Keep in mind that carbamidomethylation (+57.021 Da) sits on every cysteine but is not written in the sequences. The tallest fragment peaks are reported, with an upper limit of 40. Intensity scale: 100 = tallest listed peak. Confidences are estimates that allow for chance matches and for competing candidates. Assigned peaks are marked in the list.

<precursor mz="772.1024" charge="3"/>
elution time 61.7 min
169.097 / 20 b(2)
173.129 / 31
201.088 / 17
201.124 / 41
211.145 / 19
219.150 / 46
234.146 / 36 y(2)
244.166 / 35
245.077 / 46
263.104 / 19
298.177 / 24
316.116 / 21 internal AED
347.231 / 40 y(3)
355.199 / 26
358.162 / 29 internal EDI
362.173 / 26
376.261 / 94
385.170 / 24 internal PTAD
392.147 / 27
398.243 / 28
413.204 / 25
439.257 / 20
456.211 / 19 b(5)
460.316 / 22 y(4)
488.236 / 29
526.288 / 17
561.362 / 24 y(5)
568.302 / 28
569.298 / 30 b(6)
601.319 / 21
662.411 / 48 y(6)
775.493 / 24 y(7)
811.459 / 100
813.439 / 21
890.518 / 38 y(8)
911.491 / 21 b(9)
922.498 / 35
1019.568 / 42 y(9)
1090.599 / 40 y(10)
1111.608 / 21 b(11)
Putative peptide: APTADLKDVLSLAEDITTILSK
Confidence in the match: high, 99%
PTMs: none
Calculated monoisotopic mass: 2313.2679 Da
Share of listed intensity explained: 39%
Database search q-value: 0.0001
Probably co-isolated: VFDELQPLIDEPK/2 at m/z 771.91, with 244.17 y(2), 362.17 b(3), 488.24 y(4), 601.32 y(5), 811.46 y(7)

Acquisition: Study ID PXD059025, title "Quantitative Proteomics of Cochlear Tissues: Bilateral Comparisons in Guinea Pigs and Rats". The study's record names Rattus norvegicus and Cavia porcellus. The digestion used trypsin. Measured on Q Exactive (HCD).